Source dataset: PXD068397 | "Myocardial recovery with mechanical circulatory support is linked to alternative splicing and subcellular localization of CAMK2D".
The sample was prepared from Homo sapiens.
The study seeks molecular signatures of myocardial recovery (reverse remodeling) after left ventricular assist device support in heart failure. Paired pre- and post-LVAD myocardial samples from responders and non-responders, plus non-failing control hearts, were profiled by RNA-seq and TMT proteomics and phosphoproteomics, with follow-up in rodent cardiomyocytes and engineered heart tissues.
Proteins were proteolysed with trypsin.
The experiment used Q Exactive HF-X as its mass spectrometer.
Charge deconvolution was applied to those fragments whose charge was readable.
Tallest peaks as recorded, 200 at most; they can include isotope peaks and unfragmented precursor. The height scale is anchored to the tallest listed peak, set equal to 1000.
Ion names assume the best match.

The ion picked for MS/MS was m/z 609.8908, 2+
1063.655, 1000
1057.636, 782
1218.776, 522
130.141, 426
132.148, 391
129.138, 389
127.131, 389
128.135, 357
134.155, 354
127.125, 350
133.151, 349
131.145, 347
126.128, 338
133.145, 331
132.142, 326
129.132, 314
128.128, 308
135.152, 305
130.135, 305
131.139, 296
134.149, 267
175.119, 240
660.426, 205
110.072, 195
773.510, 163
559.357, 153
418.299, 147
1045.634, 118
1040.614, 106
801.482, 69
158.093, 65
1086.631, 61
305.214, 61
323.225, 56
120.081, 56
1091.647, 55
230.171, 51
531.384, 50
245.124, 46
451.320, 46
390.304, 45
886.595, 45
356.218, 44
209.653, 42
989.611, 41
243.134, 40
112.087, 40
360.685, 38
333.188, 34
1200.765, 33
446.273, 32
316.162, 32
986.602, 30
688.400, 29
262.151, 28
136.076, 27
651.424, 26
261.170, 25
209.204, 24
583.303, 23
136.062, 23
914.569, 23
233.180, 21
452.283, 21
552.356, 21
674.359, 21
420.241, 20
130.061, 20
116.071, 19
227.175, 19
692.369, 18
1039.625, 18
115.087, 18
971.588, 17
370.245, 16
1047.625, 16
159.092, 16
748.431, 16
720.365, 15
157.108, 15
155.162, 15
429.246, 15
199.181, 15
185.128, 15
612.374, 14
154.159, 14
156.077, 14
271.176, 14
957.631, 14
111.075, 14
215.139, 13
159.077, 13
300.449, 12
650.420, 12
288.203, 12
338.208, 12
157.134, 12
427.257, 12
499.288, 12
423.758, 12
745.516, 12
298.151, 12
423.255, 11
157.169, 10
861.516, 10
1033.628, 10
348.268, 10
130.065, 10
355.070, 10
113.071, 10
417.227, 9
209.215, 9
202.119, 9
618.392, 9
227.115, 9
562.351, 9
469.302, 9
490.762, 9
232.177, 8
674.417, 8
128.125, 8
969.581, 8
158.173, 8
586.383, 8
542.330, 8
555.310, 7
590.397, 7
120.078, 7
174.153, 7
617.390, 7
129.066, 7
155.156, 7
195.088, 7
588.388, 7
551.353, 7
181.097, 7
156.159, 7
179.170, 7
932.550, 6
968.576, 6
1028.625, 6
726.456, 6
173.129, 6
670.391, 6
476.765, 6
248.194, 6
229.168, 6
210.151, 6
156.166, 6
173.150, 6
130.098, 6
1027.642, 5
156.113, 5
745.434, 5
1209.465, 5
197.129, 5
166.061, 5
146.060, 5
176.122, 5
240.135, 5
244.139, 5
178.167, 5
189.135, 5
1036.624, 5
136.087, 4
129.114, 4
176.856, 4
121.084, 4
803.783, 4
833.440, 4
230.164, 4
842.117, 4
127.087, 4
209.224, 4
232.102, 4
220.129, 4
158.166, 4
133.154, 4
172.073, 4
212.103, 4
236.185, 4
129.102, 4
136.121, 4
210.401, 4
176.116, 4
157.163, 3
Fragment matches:
mz,ion
1218.776,p
130.141,reporter
132.148,reporter
129.138,reporter
127.131,reporter
128.135,reporter
134.155,reporter
127.125,reporter
133.151,reporter
131.145,reporter
126.128,reporter
133.145,reporter
132.142,reporter
129.132,reporter
128.128,reporter
135.152,reporter
130.135,reporter
131.139,reporter
134.149,reporter
175.119,y1
660.426,b3
773.510,b4
559.357,y5
418.299,b1
801.482,y7
158.093,y1-NH3
305.214,tag ion
531.384,b2
245.124,y2-NH3
390.304,a1
886.595,b5
356.218,int. IEI
112.087,immonium R-NH3
333.188,y3
446.273,y4
316.162,y3-NH3
688.400,y6
262.151,y2
157.108,y1-H2O
429.246,y4-NH3
271.176,y5-H2O++
957.631,b6
338.208,int. IEI-H2O
427.257,int. EILA
745.516,a4
469.302,int. IEIL
128.125,reporter
542.330,y5-NH3
670.391,y6-H2O
176.122,y1 isotope
244.139,y2-H2O
129.114,immonium R
133.154,reporter
Top hit: (tmtpro)-LIEILASR
Posterior probability: 50%
Alternative assignments: (tmtpro)-IIEILASR, probability 50%
I/L variants: identical fragment masses.